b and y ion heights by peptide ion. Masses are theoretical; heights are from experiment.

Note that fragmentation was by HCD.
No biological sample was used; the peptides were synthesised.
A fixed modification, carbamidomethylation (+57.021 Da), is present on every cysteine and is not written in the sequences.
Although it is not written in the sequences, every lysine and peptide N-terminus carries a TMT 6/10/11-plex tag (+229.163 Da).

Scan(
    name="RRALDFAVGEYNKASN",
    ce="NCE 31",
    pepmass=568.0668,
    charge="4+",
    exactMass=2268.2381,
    data=[
    (133.061, 56, "y1"),
    (220.093, 39, "y2"),
    (291.130, 10, "y3"),
    (353.880, 3, "b7+++"),
    (386.903, 3, "b8+++"),
    (405.910, 6, "b9+++"),
    (421.264, 44, "b5++"),
    (448.924, 24, "b10+++"),
    (463.251, 2, "y6++"),
    (494.798, 2, "b6++"),
    (503.279, 8, "b11+++"),
    (530.317, 15, "b7++"),
    (541.293, 21, "b12+++"),
    (579.851, 21, "b8++"),
    (608.362, 20, "b9++"),
    (648.388, 10, "y4"),
    (660.379, 100, "b13+++"),
    (672.883, 85, "b10++"),
    (684.058, 76, "b14+++"),
    (713.069, 34, "b15+++"),
    (754.415, 16, "b11++"),
    (762.431, 6, "y5"),
    (811.436, 3, "b12++")
]
)

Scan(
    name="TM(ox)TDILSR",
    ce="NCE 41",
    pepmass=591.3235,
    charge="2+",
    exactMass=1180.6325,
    data=[
    (175.119, 72, "y1"),
    (262.151, 12, "y2"),
    (331.218, 19, "b1"),
    (375.235, 8, "y3"),
    (478.253, 4, "b2"),
    (488.319, 100, "y4"),
    (579.301, 1, "b3"),
    (603.346, 29, "y5"),
    (694.328, 20, "b4"),
    (704.394, 10, "y6"),
    (807.412, 7, "b5"),
    (920.496, 1, "b6")
]
)

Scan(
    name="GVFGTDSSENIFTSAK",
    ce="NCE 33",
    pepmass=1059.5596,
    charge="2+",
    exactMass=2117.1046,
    data=[
    (287.192, 53, "b1"),
    (376.276, 74, "y1"),
    (386.260, 74, "b2"),
    (447.313, 38, "y2"),
    (533.328, 47, "b3"),
    (534.345, 58, "y3"),
    (590.350, 24, "b4"),
    (635.393, 55, "y4"),
    (691.398, 18, "b5"),
    (782.461, 65, "y5"),
    (806.425, 100, "b6"),
    (893.457, 19, "b7"),
    (895.545, 18, "y6"),
    (980.489, 17, "b8"),
    (1009.588, 23, "y7"),
    (1109.531, 32, "b9"),
    (1138.631, 8, "y8"),
    (1223.574, 72, "b10"),
    (1225.663, 12, "y9"),
    (1312.695, 33, "y10"),
    (1336.658, 32, "b11"),
    (1427.722, 9, "y11"),
    (1483.727, 17, "b12"),
    (1528.769, 5, "y12"),
    (1584.774, 9, "b13"),
    (1585.791, 18, "y13"),
    (1671.806, 4, "b14"),
    (1732.859, 12, "y14"),
    (1742.844, 4, "b15"),
    (1831.927, 2, "y15")
]
)

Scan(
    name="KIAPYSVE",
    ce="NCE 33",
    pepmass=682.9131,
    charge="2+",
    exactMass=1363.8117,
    data=[
    (148.060, 7, "y1"),
    (247.129, 7, "y2"),
    (334.161, 2, "y3"),
    (434.805, 7, "b4++"),
    (497.224, 1, "y4"),
    (516.336, 44, "b5++"),
    (559.852, 100, "b6++"),
    (587.428, 10, "b1"),
    (594.277, 15, "y5"),
    (609.387, 57, "b7++"),
    (665.314, 3, "y6"),
    (700.512, 9, "b2"),
    (771.549, 25, "b3"),
    (1031.665, 5, "b5"),
    (1118.697, 7, "b6")
]
)

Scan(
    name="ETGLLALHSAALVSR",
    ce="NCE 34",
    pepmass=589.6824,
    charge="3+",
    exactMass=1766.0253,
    data=[
    (175.119, 10, "y1"),
    (262.151, 3, "y2"),
    (359.213, 3, "b1"),
    (361.219, 3, "y3"),
    (420.738, 46, "y8++"),
    (460.260, 1, "b2"),
    (474.303, 7, "y4"),
    (477.280, 5, "y9++"),
    (512.799, 3, "y10++"),
    (517.282, 10, "b3"),
    (532.819, 14, "b8++"),
    (545.341, 17, "y5"),
    (576.335, 16, "b9++"),
    (611.853, 7, "b10++"),
    (616.378, 36, "y6"),
    (630.366, 45, "b4"),
    (647.372, 11, "b11++"),
    (703.410, 100, "y7"),
    (703.914, 3, "b12++"),
    (704.917, 2, "y14++"),
    (743.450, 38, "b5"),
    (814.487, 77, "b6"),
    (840.469, 45, "y8"),
    (927.571, 48, "b7"),
    (953.553, 9, "y9"),
    (1024.590, 5, "y10")
]
)

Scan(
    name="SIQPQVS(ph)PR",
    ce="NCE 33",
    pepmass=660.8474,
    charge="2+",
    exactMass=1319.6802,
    data=[
    (175.119, 9, "y1"),
    (272.172, 100, "y2"),
    (317.202, 9, "b1"),
    (430.286, 10, "b2"),
    (439.170, 2, "y3"),
    (538.238, 1, "y4"),
    (558.345, 34, "b3"),
    (763.350, 4, "y6"),
    (783.456, 9, "b5"),
    (882.525, 4, "b6")
]
)